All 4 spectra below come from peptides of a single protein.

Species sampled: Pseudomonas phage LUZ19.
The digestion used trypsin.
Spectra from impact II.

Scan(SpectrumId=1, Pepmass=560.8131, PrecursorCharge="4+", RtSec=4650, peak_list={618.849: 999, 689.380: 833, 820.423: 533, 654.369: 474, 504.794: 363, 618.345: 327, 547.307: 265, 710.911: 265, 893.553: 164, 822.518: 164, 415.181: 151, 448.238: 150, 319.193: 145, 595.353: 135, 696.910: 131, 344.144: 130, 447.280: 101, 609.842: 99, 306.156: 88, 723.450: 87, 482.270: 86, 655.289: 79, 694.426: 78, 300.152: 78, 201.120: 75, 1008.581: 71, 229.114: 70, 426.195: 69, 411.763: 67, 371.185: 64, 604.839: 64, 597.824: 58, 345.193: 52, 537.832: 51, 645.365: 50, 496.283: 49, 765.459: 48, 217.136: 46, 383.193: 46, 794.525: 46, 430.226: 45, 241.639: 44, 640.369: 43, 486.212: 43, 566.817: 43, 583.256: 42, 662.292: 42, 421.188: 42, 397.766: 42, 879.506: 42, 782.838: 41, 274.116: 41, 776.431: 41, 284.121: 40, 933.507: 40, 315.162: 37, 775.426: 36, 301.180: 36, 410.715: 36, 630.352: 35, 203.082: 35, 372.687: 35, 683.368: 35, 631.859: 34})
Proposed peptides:
1. KVRPELVAN[+0.9840]LDALMAAVETAK, probability 0.99
Explained peaks: y2-NH3 = 201.120 | y3 = 319.193 | N[+0.9840]LD internal = 344.144 | y7^2 = 345.193 | y8^2 = 410.715 | b7^2 = 411.763 | AN[+0.9840]LD internal = 415.181 | y4-H2O = 430.226 | b8^2 = 447.280 | y4 = 448.238 | VRPE internal = 482.270 | b9-NH3^2 = 496.283 | b9^2 = 504.794 | y5 = 547.307 | b11-H2O^2 = 609.842 | y6 = 618.345 | b11^2 = 618.849 | b12-H2O^2 = 645.365 | b12^2 = 654.369 | y7 = 689.380 | b13^2 = 710.911 | b6 = 723.450 | b14^2 = 776.431 | a7 = 794.525 | y8 = 820.423 | b7 = 822.518 | b8 = 893.553 | y9 = 933.507 | b9 = 1008.581

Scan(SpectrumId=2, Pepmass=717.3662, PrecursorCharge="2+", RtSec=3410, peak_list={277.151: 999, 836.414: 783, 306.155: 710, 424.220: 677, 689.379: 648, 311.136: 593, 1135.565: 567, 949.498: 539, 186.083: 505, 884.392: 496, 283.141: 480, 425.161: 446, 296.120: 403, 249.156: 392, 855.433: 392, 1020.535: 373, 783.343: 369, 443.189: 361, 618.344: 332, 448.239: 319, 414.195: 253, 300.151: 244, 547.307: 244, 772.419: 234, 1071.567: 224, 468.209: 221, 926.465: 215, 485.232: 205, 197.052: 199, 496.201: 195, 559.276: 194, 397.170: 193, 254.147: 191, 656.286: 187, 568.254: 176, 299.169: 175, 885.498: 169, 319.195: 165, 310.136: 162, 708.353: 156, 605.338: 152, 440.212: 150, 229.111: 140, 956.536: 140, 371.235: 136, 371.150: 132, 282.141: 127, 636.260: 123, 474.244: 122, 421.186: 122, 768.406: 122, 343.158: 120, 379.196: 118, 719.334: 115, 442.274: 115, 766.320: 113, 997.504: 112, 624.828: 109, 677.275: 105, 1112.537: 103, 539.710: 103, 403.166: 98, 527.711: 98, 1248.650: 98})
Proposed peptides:
1. ANLDALM[+15.9949]AAVETAK, probability 0.99
Explained peaks: b3-NH3 = 282.141 | b3 = 299.169 | y3 = 319.195 | NLD internal = 343.158 | b4-NH3 = 397.170 | b4 = 414.195 | y4 = 448.239 | b5-NH3 = 468.209 | b5 = 485.232 | y5 = 547.307 | y11-H2O^2 = 559.276 | y6 = 618.344 | y12^2 = 624.828 | y7 = 689.379 | prec-H2O^2 = 708.353 | y8-CH4SO = 772.419 | y8 = 836.414 | y9-CH4SO = 885.498 | y9 = 949.498 | y10-CH4SO = 956.536 | y10 = 1020.535 | y11-CH4SO = 1071.567 | y11 = 1135.565 | y12 = 1248.650

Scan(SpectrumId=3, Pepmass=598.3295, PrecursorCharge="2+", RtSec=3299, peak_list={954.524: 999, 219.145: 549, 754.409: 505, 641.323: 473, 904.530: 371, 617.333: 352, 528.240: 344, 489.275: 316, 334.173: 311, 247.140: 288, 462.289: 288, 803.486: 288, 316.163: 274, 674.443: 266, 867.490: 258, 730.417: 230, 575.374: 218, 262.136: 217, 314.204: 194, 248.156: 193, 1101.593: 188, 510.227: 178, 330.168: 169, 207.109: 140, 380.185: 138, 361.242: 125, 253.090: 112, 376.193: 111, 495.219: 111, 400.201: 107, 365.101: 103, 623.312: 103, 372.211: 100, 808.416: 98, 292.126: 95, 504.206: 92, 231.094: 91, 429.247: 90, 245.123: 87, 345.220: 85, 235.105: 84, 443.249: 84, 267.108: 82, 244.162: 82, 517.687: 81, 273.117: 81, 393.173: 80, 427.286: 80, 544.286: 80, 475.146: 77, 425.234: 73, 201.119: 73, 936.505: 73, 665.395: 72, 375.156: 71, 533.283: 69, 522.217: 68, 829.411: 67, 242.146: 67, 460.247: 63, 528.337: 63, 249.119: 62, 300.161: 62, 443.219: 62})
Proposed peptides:
1. SGFTEVITITK, probability 0.99
Explained peaks: y2 = 248.156 | b3 = 292.126 | y3 = 361.242 | b4 = 393.173 | y4 = 462.289 | b5-H2O = 504.206 | b5 = 522.217 | y5 = 575.374 | y6 = 674.443 | y7 = 803.486 | y8 = 904.530

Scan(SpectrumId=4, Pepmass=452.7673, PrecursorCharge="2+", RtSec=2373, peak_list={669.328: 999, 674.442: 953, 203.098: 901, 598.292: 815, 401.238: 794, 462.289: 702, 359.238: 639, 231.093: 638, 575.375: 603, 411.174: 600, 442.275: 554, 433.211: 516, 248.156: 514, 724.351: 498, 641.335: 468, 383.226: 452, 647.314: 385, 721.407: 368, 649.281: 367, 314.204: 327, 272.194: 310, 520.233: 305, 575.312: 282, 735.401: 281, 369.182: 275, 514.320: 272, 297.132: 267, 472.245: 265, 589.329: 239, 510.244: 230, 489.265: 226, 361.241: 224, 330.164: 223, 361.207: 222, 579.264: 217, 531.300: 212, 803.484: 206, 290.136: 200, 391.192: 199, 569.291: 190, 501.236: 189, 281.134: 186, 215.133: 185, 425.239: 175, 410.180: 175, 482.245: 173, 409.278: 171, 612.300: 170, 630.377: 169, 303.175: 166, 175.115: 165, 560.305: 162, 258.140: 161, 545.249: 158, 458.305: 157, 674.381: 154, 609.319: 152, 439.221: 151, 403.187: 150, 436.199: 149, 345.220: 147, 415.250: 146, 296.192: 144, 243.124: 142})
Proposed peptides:
1. TEVITITK, probability 0.99
Explained peaks: a2 = 203.098 | b2 = 231.093 | y2 = 248.156 | VIT-H2O internal = 296.192 | VIT internal = 314.204 | b3 = 330.164 | y3 = 361.241 | b4-H2O = 425.239 | y4 = 462.289 | y5 = 575.375 | y6 = 674.442 | y7 = 803.484

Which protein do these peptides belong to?
Phage particle protein (gp48, A9J7E5).

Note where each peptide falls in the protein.
SGFTEVITITK (33-43), TEVITITK (36-43), KVRPELVANLDALMAAVETAK (56-76), ANLDALMAAVETAK (63-76).

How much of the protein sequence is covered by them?
A total of 32 of 81 residues (40%).